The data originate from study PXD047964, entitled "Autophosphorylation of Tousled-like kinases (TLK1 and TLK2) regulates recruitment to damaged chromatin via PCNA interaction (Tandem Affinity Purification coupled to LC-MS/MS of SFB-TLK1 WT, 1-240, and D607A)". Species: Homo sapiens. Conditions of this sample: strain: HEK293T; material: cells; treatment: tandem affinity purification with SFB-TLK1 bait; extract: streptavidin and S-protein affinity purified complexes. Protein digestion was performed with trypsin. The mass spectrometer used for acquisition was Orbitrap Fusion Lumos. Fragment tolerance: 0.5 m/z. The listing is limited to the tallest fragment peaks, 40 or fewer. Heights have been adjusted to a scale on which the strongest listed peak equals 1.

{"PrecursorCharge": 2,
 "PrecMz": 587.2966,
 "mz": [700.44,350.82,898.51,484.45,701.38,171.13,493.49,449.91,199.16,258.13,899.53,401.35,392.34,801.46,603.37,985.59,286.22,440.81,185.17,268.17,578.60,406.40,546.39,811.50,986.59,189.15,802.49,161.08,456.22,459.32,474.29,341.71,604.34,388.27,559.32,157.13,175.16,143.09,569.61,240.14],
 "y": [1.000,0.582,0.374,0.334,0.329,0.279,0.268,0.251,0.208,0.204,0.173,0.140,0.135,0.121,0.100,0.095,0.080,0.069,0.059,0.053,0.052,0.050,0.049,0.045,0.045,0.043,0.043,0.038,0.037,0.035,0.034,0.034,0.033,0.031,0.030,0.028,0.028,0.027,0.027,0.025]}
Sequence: STSPTPGSAAAAR (prob. 99%)
Matched intensity: 88%
Cleavages seen: 9 of 12
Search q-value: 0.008
Protein's organism: Homo sapiens
Stretches of unproven order: S1-T2
Peak labels: 157.13 (y1-H2O); 161.08 (a2); 171.13 (b2-H2O); 175.16 (y1); 189.15 (b2); 258.13 (b3-H2O); 341.71 (y8-H2O²⁺); 350.82 (y8²⁺); 388.27 (y4); 392.34 (y9-H2O²⁺); 401.35 (y9²⁺); 440.81 (y10-H2O²⁺); 449.91 (y10²⁺); 456.22 (b5-H2O); 459.32 (y5); 474.29 (b5); 484.45 (y11-H2O²⁺); 493.49 (y11²⁺); 546.39 (y6); 603.37 (y7); 604.34 (y7 13C); 700.44 (y8); 701.38 (y8 13C); 801.46 (y9); 802.49 (y9 13C); 898.51 (y10); 899.53 (y10 13C); 985.59 (y11); 986.59 (y11 13C)